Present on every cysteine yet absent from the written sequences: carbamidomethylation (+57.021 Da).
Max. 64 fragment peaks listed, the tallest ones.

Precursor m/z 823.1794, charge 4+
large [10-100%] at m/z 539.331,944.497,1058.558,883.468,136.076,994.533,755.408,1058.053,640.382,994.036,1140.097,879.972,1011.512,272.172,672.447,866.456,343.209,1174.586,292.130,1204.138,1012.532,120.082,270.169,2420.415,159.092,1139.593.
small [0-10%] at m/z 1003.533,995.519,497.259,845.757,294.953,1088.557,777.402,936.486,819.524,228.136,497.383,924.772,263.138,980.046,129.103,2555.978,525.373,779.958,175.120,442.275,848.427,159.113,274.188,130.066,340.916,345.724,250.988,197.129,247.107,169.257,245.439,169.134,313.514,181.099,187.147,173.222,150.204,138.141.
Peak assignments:
175.12  y1 +R
272.17  y2 +P
343.21  y3 +A
442.28  y4 +V
539.33  y5 +P
270.17  y5^2+
640.38  y6 +T
755.41  y7 +D
883.47  y8 +Q
1011.51  y9 +Q
1174.59  y10 +Y
525.37  b5
672.45  b6 +F
819.52  b7 +F
879.97  b14^2+
944.50  b15^2+ +E
994.04  b16^2+ +V
1058.05  b17^2+ +Q
1139.59  b18^2+ +Y
497.26  y9-H2O^2+
497.38  a5
169.13  int. PV-CO
197.13  int. PV
228.14  int. VQ
292.13  int. QY
120.08  immonium F
136.08  immonium Y
159.09  immonium W
994.53  b16^2+ isotope
1058.56  b17^2+ isotope
1140.10  b18^2+ isotope
Rank 1: KLGLLFFPYLHQDWEVQYQQDTPVAPR picked at isotope +1
Match confidence: very likely
Competing matches: none close
Modifications: none; Calculated monoisotopic mass: 3287.6768 Da; Matched intensity: 79%; Protein match: Protein YIF1B (YIF1B, Q5BJH7); Organism: Homo sapiens; Measured neutral mass: 3288.688 Da (M+1 peak)

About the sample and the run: Species sampled: Homo sapiens. The sample was digested using trypsin. Fragmentation was carried out by HCD.